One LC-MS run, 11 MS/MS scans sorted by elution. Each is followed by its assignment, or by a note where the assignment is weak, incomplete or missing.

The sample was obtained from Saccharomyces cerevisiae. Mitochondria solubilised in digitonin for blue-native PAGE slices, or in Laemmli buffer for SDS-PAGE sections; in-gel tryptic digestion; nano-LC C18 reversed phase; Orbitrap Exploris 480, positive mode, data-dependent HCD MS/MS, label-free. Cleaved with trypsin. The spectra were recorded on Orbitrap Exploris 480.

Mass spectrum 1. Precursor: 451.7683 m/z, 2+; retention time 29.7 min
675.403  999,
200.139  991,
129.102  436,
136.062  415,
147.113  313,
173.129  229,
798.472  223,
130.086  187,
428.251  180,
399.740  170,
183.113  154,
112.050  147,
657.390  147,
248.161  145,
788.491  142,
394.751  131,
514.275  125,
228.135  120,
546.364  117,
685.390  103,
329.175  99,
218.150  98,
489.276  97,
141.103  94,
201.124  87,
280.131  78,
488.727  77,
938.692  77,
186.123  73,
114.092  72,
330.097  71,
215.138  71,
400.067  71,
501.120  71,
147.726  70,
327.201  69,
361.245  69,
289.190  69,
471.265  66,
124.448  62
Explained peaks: y1 +K 147.113; y2 +T 248.161; y3 +I 361.245; y4 +K[Carbamidomethyl] 546.364; y5 +E 675.403; y6 +I 788.491; y6++ 394.751; b2 +NI 228.135; y1-H2O 129.102; y1-NH3 130.086; y5-H2O 657.390; a2 200.139; internal IT 215.138; internal IEK[Carbamidomethyl] 428.251
Proposed sequence: NIEK[Carbamidomethyl]ITK (0.75)

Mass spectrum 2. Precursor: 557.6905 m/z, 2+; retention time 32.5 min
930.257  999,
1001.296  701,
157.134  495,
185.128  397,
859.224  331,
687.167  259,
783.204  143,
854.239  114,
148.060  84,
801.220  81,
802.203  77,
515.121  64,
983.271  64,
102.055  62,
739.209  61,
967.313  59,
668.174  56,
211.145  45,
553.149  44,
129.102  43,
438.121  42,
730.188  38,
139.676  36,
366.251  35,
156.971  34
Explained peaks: y1 +E 148.060; y4 +D[Cation:Na]DD 515.121; y6 +GD 687.167; y7 +D 802.203; y8 +G 859.224; y9 +A 930.257; y10 +A 1001.296; b2 +IA 185.128; b10 967.313; y10-H2O 983.271; a2 157.134; imm E 102.055
Proposed sequence: IAAGDGDDDDE plus a sodium ion in place of a proton (+21.982 Da), site not determined (0.90)
Species: Saccharomyces cerevisiae

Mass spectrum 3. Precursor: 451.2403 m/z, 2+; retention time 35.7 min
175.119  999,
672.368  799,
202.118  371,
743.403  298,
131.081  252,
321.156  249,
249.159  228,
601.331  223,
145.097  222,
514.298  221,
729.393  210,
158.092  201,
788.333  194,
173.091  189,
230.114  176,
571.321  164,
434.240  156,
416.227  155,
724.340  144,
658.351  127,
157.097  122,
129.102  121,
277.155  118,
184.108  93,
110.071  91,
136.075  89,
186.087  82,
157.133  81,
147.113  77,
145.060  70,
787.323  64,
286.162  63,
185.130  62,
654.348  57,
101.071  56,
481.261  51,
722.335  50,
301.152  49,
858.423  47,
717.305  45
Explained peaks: y1 +R 175.119; y4 +PIE 514.298; y5 +S 601.331; y6 +A 672.368; y7 +A 743.403; b2 +[Carbamidomethyl]-TA 230.114; b3 +A 301.152; y1-NH3 158.092; a1 131.081; a2 202.118
Proposed sequence: [Carbamidomethyl]-TAASPIER (0.80)

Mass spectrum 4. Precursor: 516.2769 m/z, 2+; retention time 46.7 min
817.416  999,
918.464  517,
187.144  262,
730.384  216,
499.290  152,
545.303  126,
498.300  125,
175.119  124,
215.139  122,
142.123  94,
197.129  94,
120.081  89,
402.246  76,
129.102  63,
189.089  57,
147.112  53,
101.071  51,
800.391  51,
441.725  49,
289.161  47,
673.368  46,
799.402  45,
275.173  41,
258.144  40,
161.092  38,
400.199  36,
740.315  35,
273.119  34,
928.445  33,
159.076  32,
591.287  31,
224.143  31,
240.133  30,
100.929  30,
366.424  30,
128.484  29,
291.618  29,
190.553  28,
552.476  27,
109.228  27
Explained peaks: y1 +R 175.119; y2 +N 289.161; y3 +L 402.246; y4 +E[Methyl] 545.303; y5 +Q 673.368; y6 +G 730.384; y7 +S 817.416; y8 +T 918.464; b2 +IT 215.139; y7-H2O 799.402; y7-NH3 800.391; b2-H2O 197.129; a2 187.144; internal TS-CO 161.092; internal TS 189.089; internal SGQ 273.119; imm Q 101.071
Proposed sequence: ITSGQE[Methyl]LNR (0.90)
Precursor error: -1.4 ppm | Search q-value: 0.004 | Species: Saccharomyces cerevisiae | Order not shown by the fragments: none

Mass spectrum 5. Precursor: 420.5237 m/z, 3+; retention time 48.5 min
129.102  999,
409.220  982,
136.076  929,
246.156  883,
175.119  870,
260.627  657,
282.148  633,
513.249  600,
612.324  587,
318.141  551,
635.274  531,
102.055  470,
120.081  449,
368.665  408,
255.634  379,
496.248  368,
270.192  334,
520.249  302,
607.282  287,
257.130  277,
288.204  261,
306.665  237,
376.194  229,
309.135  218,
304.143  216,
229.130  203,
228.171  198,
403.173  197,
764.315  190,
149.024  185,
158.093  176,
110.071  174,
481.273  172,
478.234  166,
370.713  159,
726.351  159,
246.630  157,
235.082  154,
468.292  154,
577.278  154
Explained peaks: y1 +R 175.119; y2 +A 246.156; y3 +Y 409.220; y4 +S 496.248; b2 +RL 270.192; b4 +PE[Cation:Al] 520.249; b4++ 260.627; b5 +D 635.274; b5++ 318.141; b6 +E 764.315; y1-NH3 158.093; y2-NH3 229.130; y5-H2O 607.282; y5-H2O++ 304.143; b5-H2O++ 309.135; imm E 102.055; imm Y 136.076
Proposed sequence: RLPEDESYAR + an aluminium ion in place of three protons (+23.958 Da) (site open) (0.90)
Species: Saccharomyces cerevisiae

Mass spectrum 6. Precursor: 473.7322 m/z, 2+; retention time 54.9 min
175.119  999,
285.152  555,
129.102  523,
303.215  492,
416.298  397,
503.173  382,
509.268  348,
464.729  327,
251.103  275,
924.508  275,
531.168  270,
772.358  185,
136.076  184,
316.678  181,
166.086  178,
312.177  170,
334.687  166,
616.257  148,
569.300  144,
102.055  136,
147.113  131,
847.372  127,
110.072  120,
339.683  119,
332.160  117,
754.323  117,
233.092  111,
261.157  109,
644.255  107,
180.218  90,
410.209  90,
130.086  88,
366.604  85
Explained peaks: y1 +R 175.119; y2 +K 303.215; y3 +L 416.298; y4 +E[Cation:Al] 569.300; y4++ 285.152; y5++ +V 334.687; b4 531.168; b5 +L 644.255; a2 251.103; a4 503.173; a5 616.257; p-H2O++ 464.729; imm Y 136.076
Proposed sequence: DYVELKR plus an aluminium ion in place of three protons (+23.958 Da), site not determined (0.90)
Species: Saccharomyces cerevisiae

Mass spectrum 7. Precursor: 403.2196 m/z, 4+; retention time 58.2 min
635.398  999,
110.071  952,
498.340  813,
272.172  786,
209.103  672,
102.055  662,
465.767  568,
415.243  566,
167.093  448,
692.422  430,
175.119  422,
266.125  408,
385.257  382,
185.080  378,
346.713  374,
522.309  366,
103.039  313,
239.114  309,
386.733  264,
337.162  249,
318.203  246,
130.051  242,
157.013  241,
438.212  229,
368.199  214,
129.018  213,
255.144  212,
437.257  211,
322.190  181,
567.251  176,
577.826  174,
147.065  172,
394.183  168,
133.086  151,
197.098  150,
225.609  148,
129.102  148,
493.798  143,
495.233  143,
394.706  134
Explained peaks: y1 +R 175.119; y2 +P 272.172; y3 +L 385.257; y4 +L 498.340; y5 +H[Carbamidomethyl] 692.422; y5++ 346.713; y6++ +H 415.243; y7++ +T 465.767; y8++ +L 522.309; b2 +AH 209.103; b3 +Q 337.162; b4 +T 438.212; b5 +E 567.251; y2-NH3 255.144; y9-H2O++ 577.826; internal TH 239.114; internal HQ 266.125; imm E 102.055; imm H 110.071
Proposed sequence: AHQTELTHH[Carbamidomethyl]LLPR (0.40); else AHQTELTH[Carbamidomethyl]HLLPR (0.30)
Too few site-determining ions to place the modification firmly.

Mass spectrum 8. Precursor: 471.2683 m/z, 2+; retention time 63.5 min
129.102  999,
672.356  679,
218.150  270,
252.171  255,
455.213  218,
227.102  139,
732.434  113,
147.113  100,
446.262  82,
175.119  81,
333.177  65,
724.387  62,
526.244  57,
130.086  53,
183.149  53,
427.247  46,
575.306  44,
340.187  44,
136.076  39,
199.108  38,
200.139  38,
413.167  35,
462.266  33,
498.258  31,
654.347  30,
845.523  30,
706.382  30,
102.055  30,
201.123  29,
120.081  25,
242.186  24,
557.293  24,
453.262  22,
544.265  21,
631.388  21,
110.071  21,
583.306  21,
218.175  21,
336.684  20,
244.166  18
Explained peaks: y1 +K 147.113; y2 +A 218.150; y3 +D 333.177; y4 +I 446.262; y5 +E 575.306; y6 +P 672.356; y6++ 336.684; b6 724.387; y1-H2O 129.102; y1-NH3 130.086; y2-H2O 200.139; y2-NH3 201.123; y5-H2O 557.293; y6-H2O 654.347; b2-H2O 252.171; b6-H2O 706.382; a2 242.186; p-H2O++ 462.266; internal PE-CO 199.108; internal PE 227.102; internal PEI 340.187; internal PEID 455.213; imm E 102.055
Proposed sequence: [Formyl]-IKPEIDAK (0.85)
Precursor error: -1.0 ppm | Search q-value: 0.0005 | Species: Saccharomyces cerevisiae | Order not shown by the fragments: I1-K2

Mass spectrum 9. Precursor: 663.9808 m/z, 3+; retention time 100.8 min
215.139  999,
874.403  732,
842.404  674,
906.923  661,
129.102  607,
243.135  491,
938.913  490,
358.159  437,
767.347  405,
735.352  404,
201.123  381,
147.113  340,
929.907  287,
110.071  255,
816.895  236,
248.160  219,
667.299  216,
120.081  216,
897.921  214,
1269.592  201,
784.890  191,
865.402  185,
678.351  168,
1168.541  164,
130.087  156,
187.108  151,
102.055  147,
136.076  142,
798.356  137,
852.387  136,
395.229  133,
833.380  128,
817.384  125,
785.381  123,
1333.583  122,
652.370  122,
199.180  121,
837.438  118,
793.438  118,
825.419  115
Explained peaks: nothing assigned
Proposed sequence: unidentified

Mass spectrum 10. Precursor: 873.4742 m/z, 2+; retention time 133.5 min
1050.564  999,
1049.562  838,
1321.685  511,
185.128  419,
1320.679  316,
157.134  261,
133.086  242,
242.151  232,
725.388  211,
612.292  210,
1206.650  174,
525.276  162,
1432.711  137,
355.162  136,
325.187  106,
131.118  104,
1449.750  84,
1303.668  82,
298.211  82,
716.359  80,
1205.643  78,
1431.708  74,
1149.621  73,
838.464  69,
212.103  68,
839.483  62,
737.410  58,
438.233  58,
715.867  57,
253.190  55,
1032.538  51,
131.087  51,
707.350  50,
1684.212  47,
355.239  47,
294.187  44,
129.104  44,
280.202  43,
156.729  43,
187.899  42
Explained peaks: y2 +FK 294.187; y4 +SG 438.233; y5 +S 525.276; y6 +S 612.292; y7 +L 725.388; y8 +I 838.464; y10 +PN[Deamidated] 1050.564; y11 +V 1149.621; y12 +G 1206.650; y13 +N 1320.679; b2 +AL 185.128; b3 +L 298.211; y1-H2O 129.104; y10-H2O 1032.538; y13-NH3 1303.668; y14-NH3 1431.708; y14-H2O++ 715.867; y14-NH3++ 716.359; b3-H2O 280.202; a2 157.134; internal LQ 242.151; y13 isotope 1321.685
Proposed sequence: ALLQNGVPN[Deamidated]ILSSSGFK (0.75); else ALLQN[Deamidated]GVPNILSSSGFK (0.15)
Too few site-determining ions to place the modification firmly.
Species: Saccharomyces cerevisiae

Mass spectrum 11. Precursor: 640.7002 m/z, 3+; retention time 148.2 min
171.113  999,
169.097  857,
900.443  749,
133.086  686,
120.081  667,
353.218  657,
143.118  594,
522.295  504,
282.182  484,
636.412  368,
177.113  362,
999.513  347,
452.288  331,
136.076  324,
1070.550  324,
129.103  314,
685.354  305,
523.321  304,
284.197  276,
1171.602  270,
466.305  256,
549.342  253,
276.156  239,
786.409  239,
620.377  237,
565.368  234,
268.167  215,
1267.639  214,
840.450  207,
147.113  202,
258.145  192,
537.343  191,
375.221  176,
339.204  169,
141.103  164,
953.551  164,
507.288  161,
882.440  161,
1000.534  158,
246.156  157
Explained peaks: y1 +K 147.113; y2 +E 276.156; y3 +V 375.221; y4 +F 522.295; y5 +Y 685.354; y6 +T 786.409; y7 +N 900.443; y8 +V 999.513; y9 +A 1070.550; y10 +T 1171.602; b2 +VA 171.113; b3 +L 284.197; b5 +PA 452.288; b6 +I 565.368; b7 +A 636.412; y1-H2O 129.103; y2-H2O 258.145; y7-H2O 882.440; y11-NH3 1267.639; a2 143.118; internal PA-CO 141.103; internal PA 169.097; internal ALP 282.182; internal ALPA 353.218; internal PAIAL 466.305; imm F 120.081; imm Y 136.076
Proposed sequence: VALPAIALTAVNTYFVEK (0.99)
Precursor error: +1.0 ppm | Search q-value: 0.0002 | Species: Saccharomyces cerevisiae | Peptide ends: one end was not made by the enzyme | Order not shown by the fragments: V1-A2, P4-A5